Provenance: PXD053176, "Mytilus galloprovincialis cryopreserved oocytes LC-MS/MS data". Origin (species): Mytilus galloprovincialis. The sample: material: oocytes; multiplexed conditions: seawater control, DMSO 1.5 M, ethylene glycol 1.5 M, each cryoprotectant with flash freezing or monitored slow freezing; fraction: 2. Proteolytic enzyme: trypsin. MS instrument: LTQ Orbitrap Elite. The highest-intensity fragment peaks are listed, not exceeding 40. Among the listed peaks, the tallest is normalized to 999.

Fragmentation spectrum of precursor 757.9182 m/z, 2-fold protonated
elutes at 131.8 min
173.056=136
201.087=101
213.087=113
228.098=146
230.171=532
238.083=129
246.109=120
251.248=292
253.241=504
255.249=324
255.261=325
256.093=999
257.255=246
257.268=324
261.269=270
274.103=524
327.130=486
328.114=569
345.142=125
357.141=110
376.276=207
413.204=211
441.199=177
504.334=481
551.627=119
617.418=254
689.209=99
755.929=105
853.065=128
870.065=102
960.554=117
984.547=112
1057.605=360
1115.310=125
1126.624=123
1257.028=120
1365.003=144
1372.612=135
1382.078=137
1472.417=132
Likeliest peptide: DGTAIPDDLLQK(+229.16), 99%
Formula: C63[13C]4H112N15[15N]O23
Monoisotopic mass: 1513.8191 Da
Bonds covered: 8 of 11
From protein: Patched 1 (MGAL_10B005736, A0A8B6DY98)
Position in protein: 1486-1497
Neutral mass: 1513.822 Da
Stretches of unproven order: D1-G2, D7-L9
Peak annotations: b2 173.06, intact tag 230.17, a3 246.11, b3-H2O 256.09, b3 274.10, b4-H2O 327.13, internal-PDD 328.11, b4 345.14, y1 376.28, internal-IPDD 441.20, y2 504.33, y3 617.42, y6 960.55, y7 1057.61